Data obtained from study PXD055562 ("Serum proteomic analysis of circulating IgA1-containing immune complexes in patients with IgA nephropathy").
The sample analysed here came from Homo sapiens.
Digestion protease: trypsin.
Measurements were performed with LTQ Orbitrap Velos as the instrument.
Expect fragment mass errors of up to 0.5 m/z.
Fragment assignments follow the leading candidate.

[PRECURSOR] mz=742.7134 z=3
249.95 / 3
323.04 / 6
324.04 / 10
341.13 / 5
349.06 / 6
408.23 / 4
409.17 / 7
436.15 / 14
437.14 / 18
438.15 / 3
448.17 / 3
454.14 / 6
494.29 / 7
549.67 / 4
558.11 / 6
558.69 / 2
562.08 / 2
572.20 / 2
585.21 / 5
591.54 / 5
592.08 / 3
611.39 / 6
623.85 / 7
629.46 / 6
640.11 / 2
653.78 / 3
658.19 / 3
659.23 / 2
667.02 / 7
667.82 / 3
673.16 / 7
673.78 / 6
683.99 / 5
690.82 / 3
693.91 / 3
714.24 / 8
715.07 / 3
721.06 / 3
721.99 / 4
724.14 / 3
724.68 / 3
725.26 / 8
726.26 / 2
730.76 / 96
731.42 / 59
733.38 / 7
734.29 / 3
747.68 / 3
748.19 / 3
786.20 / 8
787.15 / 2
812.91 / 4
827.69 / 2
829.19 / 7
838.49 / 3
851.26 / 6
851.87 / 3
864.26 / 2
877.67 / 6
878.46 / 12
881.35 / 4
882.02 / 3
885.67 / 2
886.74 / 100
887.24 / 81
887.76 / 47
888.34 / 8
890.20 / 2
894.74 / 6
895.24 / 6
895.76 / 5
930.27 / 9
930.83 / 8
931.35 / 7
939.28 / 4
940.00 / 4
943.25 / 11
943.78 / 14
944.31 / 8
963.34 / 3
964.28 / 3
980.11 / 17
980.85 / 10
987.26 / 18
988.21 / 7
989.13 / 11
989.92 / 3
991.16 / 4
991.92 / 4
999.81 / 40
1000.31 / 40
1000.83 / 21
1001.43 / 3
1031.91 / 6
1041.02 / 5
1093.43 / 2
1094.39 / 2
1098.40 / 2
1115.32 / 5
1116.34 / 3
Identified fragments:
y2+	249.95
b3-NH3+	324.04
b3+	341.13
y3+	349.06
b4-H2O+	436.15
b4-NH3+	437.14
b4-NH3+ 13C	438.15
y4+	448.17
b4+	454.14
y5+	585.21
y6+	714.24
y6+ 13C	715.07
y13++	730.76
y14-NH3++ or y14-H2O++	786.20
b8+	881.35
y16++	886.74
y8+	930.27
b17-NH3++ or b17-H2O++	930.83
y17++	943.78
b18-H2O++	980.11
y9+	987.26
y9+ 13C	988.21
b18++	989.13
y18++	1000.31
y10+	1115.32
y10+ 13C	1116.34
ID: QVLLPSKDVMQGTDEHVVCK
Confidence: 0.99
Precursor mass error: -0.0 ppm
From protein: Immunoglobulin heavy constant mu (IGHM, P01871)
Taxon: Homo sapiens
Specificity: one end was not made by the enzyme
Stretches of unproven order: Q1-V2, P5-K7, V9-M10, T13-D14, C19-K20